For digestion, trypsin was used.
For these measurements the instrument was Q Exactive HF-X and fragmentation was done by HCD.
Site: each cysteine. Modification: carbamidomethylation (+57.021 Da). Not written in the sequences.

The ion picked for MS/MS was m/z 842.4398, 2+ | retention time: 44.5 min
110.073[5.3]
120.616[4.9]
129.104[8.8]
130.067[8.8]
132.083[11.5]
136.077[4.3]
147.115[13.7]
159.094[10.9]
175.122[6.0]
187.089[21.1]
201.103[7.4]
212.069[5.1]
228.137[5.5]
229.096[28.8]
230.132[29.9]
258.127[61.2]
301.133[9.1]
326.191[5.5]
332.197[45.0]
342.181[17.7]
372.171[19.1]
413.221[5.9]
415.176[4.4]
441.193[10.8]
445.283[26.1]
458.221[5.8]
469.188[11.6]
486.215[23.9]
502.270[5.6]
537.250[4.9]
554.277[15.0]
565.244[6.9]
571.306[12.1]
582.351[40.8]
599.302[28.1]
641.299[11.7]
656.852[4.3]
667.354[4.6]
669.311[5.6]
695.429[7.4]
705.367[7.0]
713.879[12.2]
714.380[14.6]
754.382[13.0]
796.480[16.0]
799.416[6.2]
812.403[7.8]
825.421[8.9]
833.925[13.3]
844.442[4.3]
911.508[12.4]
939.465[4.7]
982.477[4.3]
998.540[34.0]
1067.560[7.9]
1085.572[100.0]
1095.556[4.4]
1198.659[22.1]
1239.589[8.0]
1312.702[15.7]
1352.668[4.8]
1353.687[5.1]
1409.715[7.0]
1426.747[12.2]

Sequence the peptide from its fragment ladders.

The precursor's neutral mass is 1682.865 Da, given m/z 842.4398 and charge 2+.

y ions: C-terminus first, starting mass water plus a proton (19.018):
y1 147.115: +128.097 = K
y3 332.197: +185.082 = a gap (could be A + N, or G + Q, in either order)
y4 445.283: +113.086 = L/I
y6 695.429: +250.146 = a gap (could be H + L/I, in either order)
y7 796.480: +101.051 = T
y8 911.508: +115.028 = D
y9 998.540: +87.032 = S
y10 1085.572: +87.032 = S
y11 1198.659: +113.087 = L/I
y12 1312.702: +114.043 = N
y13 1426.747: +114.045 = N
End of the y ladder to MH+: 257.13 = a gap (could be A + W, or E + K, in either order)

With a proton (1.007) as the starting point, the b ladder from the N-terminus reads:
b2 258.127: +257.120 = a gap (could be A + W, or E + K, or E + Q, in either order)
b3 372.171: +114.044 = N
b4 486.215: +114.044 = N
b5 599.302: +113.087 = L/I
b? 1239.589: +640.287 = residues not identified by this step
b? 1352.668: +113.079 = L/I
Last b -> MH+ - H2O (whole peptide): 313.19 = residues not identified by this step

What the steps support is <257.120>NNLSSDT<250.146>L<185.082>K; they leave the rest open. Read L as L or I.

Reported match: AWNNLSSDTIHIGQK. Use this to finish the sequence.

257.120 Da is AW, whose residues add up to 257.116.
250.146 Da is IH, whose residues add up to 250.143.
185.082 Da is GQ, whose residues add up to 185.080.
Peptide mass: 1682.838 Da (calculated).

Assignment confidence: confident, 99%
Fragment ions: immonium H = 110.073, y1-18 = 129.104, y1 = 147.115, immonium W = 159.094, internal NN-28 = 201.103, internal NL = 228.137, internal NN = 229.096, a2 = 230.132, b2 = 258.127, internal WN = 301.133, y3 = 332.197, internal NNL = 342.181, b3 = 372.171, internal WNN = 415.176, y4 = 445.283, a4 = 458.221, b4-17 = 469.188, b4 = 486.215, a5 = 571.306, b5 = 599.302, y12^2 = 656.852, b6-17 = 669.311, y6 = 695.429, y13-17^2 = 705.367, y13^2 = 713.879, y13^2 iso1 = 714.380, y7 = 796.480, precursor-17^2 = 833.925, y8 = 911.508, y9 = 998.540, y10-18 = 1067.560, y10 = 1085.572, y11 = 1198.659, b11 = 1239.589, y12 = 1312.702, b12 = 1352.668, y13-17 = 1409.715, y13 = 1426.747